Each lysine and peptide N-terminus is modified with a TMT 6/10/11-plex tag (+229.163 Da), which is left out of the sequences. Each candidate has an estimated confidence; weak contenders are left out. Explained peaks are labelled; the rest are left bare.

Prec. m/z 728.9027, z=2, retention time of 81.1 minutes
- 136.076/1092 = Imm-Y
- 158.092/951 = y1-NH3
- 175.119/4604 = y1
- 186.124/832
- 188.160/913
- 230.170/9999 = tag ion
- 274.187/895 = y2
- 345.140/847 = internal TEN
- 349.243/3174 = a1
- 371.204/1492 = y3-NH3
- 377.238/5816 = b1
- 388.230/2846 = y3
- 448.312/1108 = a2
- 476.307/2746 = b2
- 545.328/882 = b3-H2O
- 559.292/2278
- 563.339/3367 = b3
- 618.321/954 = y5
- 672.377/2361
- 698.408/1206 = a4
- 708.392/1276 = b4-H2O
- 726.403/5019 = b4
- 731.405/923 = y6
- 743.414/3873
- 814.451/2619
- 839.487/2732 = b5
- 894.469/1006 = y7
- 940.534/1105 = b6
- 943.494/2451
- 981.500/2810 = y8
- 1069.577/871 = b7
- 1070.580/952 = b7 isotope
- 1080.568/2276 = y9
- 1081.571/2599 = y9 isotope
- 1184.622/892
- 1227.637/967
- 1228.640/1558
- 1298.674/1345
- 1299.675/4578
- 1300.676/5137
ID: FVSYITENVR
Match probability: 99%
Next best: -
Mods: only the fixed ones | Formula: C64[13C]4H106N15[15N]O19 | Monoisotopic mass: 1455.7925 Da | Precursor mass error: -1.1 ppm | Matched intensity: 68% | Order not fixed by the main ion series: none

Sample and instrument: Sample organism: Drosophila melanogaster. Sample conditions: run type: fraction series; strain: w1118; material: thorax (skeletal muscle), male; mixed conditions: age 1 week and 8 weeks; fraction: 7. Peptides were generated by digestion with trypsin. Fragmentation was carried out by HCD, with Orbitrap Fusion as the instrument.